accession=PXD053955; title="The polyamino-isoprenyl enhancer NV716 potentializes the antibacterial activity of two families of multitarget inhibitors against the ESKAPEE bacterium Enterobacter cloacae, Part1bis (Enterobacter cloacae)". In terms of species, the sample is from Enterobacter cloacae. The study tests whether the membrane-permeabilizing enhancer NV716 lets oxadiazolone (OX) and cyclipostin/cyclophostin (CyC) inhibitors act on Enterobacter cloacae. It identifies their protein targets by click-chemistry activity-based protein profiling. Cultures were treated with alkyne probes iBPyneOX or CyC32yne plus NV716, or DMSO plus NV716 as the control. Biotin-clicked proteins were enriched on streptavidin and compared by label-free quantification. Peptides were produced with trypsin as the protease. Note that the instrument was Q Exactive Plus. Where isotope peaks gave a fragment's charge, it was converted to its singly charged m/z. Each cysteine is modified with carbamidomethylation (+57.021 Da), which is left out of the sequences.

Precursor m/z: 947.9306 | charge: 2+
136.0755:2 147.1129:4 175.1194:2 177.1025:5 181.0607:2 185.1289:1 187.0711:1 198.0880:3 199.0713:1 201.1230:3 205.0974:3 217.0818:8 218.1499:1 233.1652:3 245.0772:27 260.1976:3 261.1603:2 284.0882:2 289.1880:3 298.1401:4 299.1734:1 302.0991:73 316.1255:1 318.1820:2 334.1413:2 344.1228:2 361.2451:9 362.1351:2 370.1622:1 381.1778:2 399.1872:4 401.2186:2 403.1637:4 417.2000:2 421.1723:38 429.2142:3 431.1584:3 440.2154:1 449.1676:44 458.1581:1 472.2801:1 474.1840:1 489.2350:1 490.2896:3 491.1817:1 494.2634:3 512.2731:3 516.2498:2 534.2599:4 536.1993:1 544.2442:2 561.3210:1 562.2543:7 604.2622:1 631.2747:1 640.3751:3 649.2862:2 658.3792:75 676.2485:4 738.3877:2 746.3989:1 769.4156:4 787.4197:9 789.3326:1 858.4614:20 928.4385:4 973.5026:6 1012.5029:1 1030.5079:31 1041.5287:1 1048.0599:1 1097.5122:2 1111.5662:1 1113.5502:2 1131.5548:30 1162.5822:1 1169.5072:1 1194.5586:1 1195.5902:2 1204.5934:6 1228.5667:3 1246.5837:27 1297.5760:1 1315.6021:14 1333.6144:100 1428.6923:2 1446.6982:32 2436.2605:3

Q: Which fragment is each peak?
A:
y1 147.1129
GF-CO internal 177.1025
EG internal 187.0711
IS internal 201.1230
GF internal 205.0974
a2 217.0818
FI-CO internal 233.1652
b2 245.0772
y2 260.1976
FI internal 261.1603
b3-H2O 284.0882
AEP internal 298.1401
b3 302.0991
EGF-H2O internal 316.1255
GFI internal 318.1820
EGF internal 334.1413
y3 361.2451
PAET internal 399.1872
ISDT internal 417.2000
a4 421.1723
b4-H2O 431.1584
b4 449.1676
y4-H2O 472.2801
y4 490.2896
PAETL internal 512.2731
a5 534.2599
b5-H2O 544.2442
y5 561.3210
b5 562.2543
b6-H2O 631.2747
b6 649.2862
y6 658.3792
y7-H2O 769.4156
y7 787.4197
y8 858.4614
y10-H2O 1012.5029
y10 1030.5079
y11-H2O 1113.5502
y11 1131.5548
y12-H2O 1228.5667
y12 1246.5837
y13-H2O 1315.6021
y13 1333.6144
y14-H2O 1428.6923
y14 1446.6982

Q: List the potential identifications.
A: DEGFISDTGDAEPAETLK (99%)

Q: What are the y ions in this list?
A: y1, y2, y3, y4, y5, y6, y7, y8, y10, y11, y12, y13 and y14.

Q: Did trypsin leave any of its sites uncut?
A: None were missed.

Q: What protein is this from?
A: Glycerol-3-phosphate acyltransferase (plsB, A0A7H8UAJ0), residues 765 to 782.